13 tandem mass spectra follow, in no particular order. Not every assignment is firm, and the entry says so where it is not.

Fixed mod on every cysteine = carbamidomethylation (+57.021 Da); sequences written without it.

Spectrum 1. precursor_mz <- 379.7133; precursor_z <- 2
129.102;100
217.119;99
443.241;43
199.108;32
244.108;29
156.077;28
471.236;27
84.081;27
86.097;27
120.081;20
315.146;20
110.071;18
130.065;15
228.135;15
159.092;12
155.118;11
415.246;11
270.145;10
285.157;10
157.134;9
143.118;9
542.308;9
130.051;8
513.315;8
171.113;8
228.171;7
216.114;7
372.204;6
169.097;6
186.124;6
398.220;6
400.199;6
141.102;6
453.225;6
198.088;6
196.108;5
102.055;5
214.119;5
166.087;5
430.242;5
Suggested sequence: unknown

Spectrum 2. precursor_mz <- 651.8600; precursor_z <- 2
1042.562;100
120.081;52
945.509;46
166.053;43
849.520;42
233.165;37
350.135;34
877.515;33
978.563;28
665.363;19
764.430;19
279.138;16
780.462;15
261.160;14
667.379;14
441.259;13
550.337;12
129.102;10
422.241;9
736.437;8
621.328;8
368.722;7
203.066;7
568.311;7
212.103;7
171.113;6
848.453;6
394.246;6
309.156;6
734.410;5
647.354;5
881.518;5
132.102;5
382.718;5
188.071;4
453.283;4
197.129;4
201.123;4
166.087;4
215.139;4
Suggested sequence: IFPPNIKDVLM[Oxidation]
Conf.: near certain
Marked peaks: y1 (166.053), y2 (279.138), y5 (621.328), y6 (734.410), y7 (848.453), y8 (945.509), y9 (1042.562), b2 (261.160), y2-CH4SO (215.139), y9-CH4SO (978.563), b6-NH3 (665.363), a2 (233.165), PN internal (212.103), PPN internal (309.156), PPNI internal (422.241), PNIK internal (453.283), PPNIK internal (550.337), PNIKD internal (568.311), PNIKDV internal (667.379), immonium F (120.081)

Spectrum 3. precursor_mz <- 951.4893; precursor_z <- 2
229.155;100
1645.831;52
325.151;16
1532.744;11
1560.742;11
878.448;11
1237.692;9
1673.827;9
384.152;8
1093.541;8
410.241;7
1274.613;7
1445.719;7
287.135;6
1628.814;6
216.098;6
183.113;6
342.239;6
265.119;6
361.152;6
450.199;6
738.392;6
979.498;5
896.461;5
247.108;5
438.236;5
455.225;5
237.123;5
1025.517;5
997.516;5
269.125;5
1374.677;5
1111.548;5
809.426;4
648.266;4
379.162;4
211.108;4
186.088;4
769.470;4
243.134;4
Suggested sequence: YTNANTPDRLQQASLPL
Conf.: very likely
Taxon: Bos taurus
Marked peaks: y2 (229.155), y3 (342.239), y11 (1237.692), b2 (265.119), b3 (379.162), b4 (450.199), b11 (1274.613), b14 (1560.742), b15 (1673.827), b2-H2O (247.108), b3-H2O (361.152), b6-NH3 (648.266), a2 (237.123), a14 (1532.744), a15 (1645.831), NA internal (186.088), TN internal (216.098), TNA-H2O internal (269.125), TNA internal (287.135), PDRLQQ internal (738.392)

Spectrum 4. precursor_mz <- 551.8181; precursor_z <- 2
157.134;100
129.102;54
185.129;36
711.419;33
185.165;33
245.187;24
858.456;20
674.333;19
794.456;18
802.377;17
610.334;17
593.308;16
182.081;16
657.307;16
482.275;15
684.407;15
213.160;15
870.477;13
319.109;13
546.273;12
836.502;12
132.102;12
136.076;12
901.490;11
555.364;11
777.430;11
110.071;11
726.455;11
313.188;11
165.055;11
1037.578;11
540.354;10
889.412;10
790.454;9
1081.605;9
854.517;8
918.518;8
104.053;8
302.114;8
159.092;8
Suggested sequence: AIQKVNGM[Oxidation]LL
Conf.: near certain
Marked peaks: y1 (132.102), y2 (245.187), y7 (790.454), y8 (918.518), b2 (185.129), b3 (313.188), b5 (540.354), b7 (711.419), b8 (858.456), y7-CH4SO (726.455), y8-CH4SO (854.517), y8-NH3 (901.490), b8-CH4SO (794.456), a2 (157.134), NGM[Oxidation] internal (319.109), immonium M (104.053)

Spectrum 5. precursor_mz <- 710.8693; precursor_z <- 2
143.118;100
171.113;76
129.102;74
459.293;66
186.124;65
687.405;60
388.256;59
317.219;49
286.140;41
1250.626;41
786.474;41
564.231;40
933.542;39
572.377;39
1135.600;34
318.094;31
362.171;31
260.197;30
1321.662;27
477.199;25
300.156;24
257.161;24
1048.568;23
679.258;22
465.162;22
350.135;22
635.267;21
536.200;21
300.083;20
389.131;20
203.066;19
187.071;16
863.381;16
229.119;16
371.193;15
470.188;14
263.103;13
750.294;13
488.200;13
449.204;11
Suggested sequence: VADSDFVDIAAGKL
Conf.: near certain
Taxon: Caenorhabditis elegans
Marked peaks: y2 (260.197), y3 (317.219), y4 (388.256), y5 (459.293), y6 (572.377), y7 (687.405), y8 (786.474), y9 (933.542), y10 (1048.568), y11 (1135.600), y12 (1250.626), y13 (1321.662), b2 (171.113), b3 (286.140), b5 (488.200), b6 (635.267), b5-H2O (470.188), a2 (143.118), GK internal (186.124), AD internal (187.071), DS internal (203.066), DI internal (229.119), AGK internal (257.161), DF internal (263.103), DSD-H2O internal (300.083), DIA internal (300.156), DSD internal (318.094), SDF internal (350.135), DFV internal (362.171), DIAA internal (371.193), ADSD internal (389.131), SDFV internal (449.204), DSDF internal (465.162), DFVD internal (477.199)

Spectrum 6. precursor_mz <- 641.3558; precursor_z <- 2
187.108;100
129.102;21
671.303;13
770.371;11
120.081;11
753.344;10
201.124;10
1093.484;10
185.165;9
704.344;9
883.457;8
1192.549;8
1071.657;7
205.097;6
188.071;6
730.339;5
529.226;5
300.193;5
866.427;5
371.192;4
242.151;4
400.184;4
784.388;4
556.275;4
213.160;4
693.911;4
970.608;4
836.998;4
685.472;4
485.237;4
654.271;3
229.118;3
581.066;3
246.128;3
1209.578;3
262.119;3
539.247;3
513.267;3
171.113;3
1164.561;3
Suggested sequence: AAVENADVIVIPA
Conf.: near certain
Taxon: Caenorhabditis elegans
Marked peaks: y2 (187.108), y3 (300.193), b3 (242.151), b4 (371.192), b5 (485.237), b6 (556.275), b7 (671.303), b8 (770.371), b9 (883.457), b6-NH3 (539.247), b7-NH3 (654.271), b8-NH3 (753.344), b9-NH3 (866.427), AV internal (171.113), VI-CO internal (185.165), VE-CO internal (201.124), VI internal (213.160), VE internal (229.118), NADV internal (400.184)

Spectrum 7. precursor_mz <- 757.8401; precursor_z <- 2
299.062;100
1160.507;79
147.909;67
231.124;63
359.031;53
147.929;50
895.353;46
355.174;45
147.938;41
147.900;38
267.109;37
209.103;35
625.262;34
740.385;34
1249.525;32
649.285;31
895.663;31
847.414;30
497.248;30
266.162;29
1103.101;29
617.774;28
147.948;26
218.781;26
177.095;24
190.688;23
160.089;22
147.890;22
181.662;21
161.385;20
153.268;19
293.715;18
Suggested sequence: KHHENEAGDAAHAQ
Conf.: likely
Marked peaks: y3 (355.174), y5 (497.248), y12 (1249.525), y12++ (625.262), b2 (266.162), b11 (1160.507), b12++ (649.285)

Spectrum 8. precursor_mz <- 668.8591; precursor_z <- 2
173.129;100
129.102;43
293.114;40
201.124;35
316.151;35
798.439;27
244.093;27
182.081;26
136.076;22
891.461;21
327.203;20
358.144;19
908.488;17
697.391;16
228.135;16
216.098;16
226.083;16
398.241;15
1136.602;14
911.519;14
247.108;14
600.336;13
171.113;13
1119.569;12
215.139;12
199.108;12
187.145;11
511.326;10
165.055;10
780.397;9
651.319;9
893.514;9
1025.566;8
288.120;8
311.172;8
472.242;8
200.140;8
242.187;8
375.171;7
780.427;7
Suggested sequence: SIDLKDKYQNL
Conf.: likely
Marked peaks: y6 (780.397), y7 (908.488), y9 (1136.602), b2 (201.124), b3 (316.151), y2-H2O (228.135), y7-NH3 (891.461), y9-NH3 (1119.569), a2 (173.129), DLKD internal (472.242), immonium Y (136.076)

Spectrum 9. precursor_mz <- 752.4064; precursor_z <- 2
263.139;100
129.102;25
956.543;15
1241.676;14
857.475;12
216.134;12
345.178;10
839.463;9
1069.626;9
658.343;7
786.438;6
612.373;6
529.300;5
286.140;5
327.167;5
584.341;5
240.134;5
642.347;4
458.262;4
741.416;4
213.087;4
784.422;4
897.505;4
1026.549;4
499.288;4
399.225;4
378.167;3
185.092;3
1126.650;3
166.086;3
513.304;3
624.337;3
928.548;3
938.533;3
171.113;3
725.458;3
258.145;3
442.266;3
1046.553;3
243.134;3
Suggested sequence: SKELAEKAVIGDPF
Conf.: near certain
Taxon: Caenorhabditis elegans
Marked peaks: y1 (166.086), y2 (263.139), y3 (378.167), y10 (1046.553), b2 (216.134), b3 (345.178), b4 (458.262), b5 (529.300), b6 (658.343), b7 (786.438), b8 (857.475), b9 (956.543), b10 (1069.626), b11 (1126.650), b12 (1241.676), b3-H2O (327.167), b8-H2O (839.463), b9-H2O (938.533), a9 (928.548), AV internal (171.113), DP-CO internal (185.092), DP internal (213.087), KE-H2O internal (240.134), EL internal (243.134), KE internal (258.145), IGD internal (286.140), KELA internal (442.266)

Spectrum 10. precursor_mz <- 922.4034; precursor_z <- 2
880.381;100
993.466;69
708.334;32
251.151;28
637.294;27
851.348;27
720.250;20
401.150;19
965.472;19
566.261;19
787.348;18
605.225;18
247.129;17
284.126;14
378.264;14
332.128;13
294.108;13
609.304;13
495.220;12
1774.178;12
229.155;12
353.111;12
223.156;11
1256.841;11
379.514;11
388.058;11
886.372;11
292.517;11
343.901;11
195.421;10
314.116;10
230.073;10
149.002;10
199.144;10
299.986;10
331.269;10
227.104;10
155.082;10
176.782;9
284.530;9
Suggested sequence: HLDEAAAGDIPSM[Oxidation]SADDL
Conf.: very likely
Marked peaks: y2 (247.129), y8 (851.348), b2 (251.151), b4 (495.220), b5 (566.261), b6 (637.294), b7 (708.334), b9 (880.381), b10 (993.466), y8-CH4SO (787.348), a2 (223.156), a6 (609.304), a10 (965.472), PSM[Oxidation]-H2O internal (314.116), PSM[Oxidation] internal (332.128), PSM[Oxidation]SAD internal (605.225)

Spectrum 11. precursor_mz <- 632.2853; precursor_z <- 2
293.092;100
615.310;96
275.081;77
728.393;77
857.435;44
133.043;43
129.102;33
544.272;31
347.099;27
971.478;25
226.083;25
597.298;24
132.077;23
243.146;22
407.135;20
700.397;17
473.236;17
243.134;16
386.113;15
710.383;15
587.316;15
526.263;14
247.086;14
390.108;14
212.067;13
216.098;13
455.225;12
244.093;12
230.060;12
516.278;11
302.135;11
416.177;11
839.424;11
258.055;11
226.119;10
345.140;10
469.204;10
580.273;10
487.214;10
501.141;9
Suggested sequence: KNTEAALENCN
Conf.: near certain
Taxon: Caenorhabditis elegans
Marked peaks: y2 (293.092), y3 (407.135), b2 (243.146), b4 (473.236), b5 (544.272), b6 (615.310), b7 (728.393), b8 (857.435), b9 (971.478), y2-H2O (275.081), y3-NH3 (390.108), b2-NH3 (226.119), b4-H2O (455.225), b5-H2O (526.263), b6-H2O (597.298), b7-H2O (710.383), b8-H2O (839.424), a5 (516.278), a6 (587.316), a7 (700.397), NT internal (216.098), EN-H2O internal (226.083), LE internal (243.134), EN internal (244.093), TEA internal (302.135), NTE internal (345.140), NTEA internal (416.177), immonium C(cam) (133.043)

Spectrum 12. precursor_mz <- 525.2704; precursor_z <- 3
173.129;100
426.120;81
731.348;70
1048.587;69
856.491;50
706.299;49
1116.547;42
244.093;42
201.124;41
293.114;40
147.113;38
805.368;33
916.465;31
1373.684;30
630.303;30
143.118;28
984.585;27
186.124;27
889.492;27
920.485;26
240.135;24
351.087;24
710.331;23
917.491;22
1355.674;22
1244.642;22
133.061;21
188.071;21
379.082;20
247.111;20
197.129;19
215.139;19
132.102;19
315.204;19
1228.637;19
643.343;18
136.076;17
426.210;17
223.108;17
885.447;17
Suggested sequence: SLEKAEGKTGRPDW
Conf.: very likely
Taxon: Caenorhabditis elegans
Marked peaks: y5 (630.303), y6 (731.348), y8 (916.465), y10 (1116.547), y11 (1244.642), y12 (1373.684), b2 (201.124), y12-H2O (1355.674), a2 (173.129), GRPD internal (426.210)

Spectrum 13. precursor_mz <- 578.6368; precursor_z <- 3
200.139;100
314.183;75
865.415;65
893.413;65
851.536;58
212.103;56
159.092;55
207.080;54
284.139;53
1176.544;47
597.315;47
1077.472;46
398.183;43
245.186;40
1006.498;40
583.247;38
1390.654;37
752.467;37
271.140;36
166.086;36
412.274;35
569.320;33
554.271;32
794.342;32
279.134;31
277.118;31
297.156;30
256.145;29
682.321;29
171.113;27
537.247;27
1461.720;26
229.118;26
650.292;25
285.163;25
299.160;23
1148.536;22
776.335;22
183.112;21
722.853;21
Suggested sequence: AKNPWPNVDSHSGVLL
Conf.: very likely
Taxon: Caenorhabditis elegans
Marked peaks: y2 (245.186), b2 (200.139), b3 (314.183), b5 (597.315), b5++ (299.160), b13 (1390.654), b2-NH3 (183.112), b3-NH3 (297.156), a5 (569.320), NPW internal (398.183), PNVDSH internal (650.292), immonium W (159.092)

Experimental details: The sample is from Caenorhabditis elegans. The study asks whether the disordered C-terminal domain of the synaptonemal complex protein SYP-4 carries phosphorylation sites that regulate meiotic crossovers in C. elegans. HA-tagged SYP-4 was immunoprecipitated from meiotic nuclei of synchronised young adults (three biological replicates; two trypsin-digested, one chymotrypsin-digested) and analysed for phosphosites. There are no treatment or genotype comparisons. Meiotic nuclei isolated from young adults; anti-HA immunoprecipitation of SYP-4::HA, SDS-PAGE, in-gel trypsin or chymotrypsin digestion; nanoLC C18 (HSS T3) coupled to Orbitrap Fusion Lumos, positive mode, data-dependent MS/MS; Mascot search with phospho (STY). The protein sample was treated with chymotrypsin for digestion.